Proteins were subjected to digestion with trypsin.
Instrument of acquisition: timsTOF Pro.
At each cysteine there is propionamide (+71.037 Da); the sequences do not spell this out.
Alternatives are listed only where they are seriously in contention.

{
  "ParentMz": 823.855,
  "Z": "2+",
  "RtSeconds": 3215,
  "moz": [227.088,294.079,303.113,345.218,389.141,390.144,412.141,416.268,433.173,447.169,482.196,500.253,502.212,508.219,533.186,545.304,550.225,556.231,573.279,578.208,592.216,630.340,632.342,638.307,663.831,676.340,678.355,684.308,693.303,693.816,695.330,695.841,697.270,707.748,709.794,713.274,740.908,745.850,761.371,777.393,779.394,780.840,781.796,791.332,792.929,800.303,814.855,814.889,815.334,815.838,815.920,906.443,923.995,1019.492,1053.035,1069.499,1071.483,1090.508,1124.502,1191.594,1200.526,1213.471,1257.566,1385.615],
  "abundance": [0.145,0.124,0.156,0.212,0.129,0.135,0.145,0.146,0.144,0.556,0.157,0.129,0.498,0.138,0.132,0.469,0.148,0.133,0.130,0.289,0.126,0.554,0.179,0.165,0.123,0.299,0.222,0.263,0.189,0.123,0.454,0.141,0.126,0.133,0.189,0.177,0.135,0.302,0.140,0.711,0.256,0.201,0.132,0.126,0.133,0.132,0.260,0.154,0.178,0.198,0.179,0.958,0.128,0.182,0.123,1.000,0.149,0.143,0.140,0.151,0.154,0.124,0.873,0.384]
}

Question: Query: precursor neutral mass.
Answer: First m/z − 1.00728, then × 2: 1645.695 Da.

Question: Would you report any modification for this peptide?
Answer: The answer is no.

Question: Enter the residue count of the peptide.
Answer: Its length is 13 residues.

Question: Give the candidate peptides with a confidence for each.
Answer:
* SCQGMYETMEQLR, probability 0.99

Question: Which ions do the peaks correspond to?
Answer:
303.113	internal CQ
390.144	b3
416.268	y3
447.169	b4
545.304	y4
578.208	b5
676.340	y5
684.308	y11-H2O²⁺
693.303	y11²⁺
777.393	y6
814.855	precursor-H2O²⁺
815.334	precursor-NH3²⁺
815.838	precursor-NH3²⁺+i
906.443	y7
1069.499	y8
1200.526	y9
1257.566	y10
1385.615	y11

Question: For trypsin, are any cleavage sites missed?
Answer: None.

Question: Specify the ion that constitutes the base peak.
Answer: The m/z 1069.499 peak is y8, meaning the last 8 residues (YETMEQLR), charge 1+.

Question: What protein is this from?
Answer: TBC1 domain family member 10B (TBC1D10B, Q4KMP7), residues 572 to 584.

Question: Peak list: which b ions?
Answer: b3, b4 and b5.